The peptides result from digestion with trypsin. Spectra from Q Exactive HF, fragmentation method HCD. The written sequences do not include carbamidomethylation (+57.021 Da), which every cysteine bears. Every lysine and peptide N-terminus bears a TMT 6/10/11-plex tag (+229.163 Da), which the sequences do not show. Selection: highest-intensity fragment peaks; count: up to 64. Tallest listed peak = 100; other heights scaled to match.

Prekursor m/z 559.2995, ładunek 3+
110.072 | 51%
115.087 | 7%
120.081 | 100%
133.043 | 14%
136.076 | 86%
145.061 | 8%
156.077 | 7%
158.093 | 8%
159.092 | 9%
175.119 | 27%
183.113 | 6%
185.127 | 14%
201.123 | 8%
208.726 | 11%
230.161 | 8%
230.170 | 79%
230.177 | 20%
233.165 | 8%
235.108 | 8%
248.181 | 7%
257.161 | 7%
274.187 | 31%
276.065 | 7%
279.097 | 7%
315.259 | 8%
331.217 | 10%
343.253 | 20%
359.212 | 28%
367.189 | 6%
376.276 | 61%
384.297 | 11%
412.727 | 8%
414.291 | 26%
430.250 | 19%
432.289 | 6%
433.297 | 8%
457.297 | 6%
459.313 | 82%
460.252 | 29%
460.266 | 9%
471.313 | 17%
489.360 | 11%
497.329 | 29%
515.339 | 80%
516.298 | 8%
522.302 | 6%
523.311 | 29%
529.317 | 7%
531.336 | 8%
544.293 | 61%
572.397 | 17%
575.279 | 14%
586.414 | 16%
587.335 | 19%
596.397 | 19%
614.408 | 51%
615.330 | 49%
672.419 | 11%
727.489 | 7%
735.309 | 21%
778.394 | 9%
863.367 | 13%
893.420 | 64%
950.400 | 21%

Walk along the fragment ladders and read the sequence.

A neutral mass of 1674.877 Da follows from the precursor at m/z 559.2995 with charge 3+.

Reading from the N-terminal end, the b series starts at a proton (1.007):
b1 359.212: +358.205 = E with the terminal +229.16
b2 430.250: +71.038 = A
b3 544.293: +114.043 = N
b4 615.330: +71.037 = A
b5 778.394: +163.064 = Y
b6 893.420: +115.026 = D
Going from the last b ion to the whole peptide (MH+ minus water): 764.45 = a gap, left open

Combined: EANAYD<764.45>. These steps give only the mass of each gap.

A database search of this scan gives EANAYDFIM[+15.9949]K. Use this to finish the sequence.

764.45: FIM[+15.9949]K[+229.1629], 764.446 by calculation
Calculated mass 1674.869 Da; observed 1674.877 Da.

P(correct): 0.99
Annotated peaks:
120.081  Imm-F
136.076  Imm-Y
230.170  cleaved tag
331.217  a1
359.212  b1
376.276  y1
430.250  b2
459.313  y2-CH4SO
516.298  a3
523.311  y2
544.293  b3
572.397  y3-CH4SO
587.335  a4
615.330  b4
778.394  b5
893.420  b6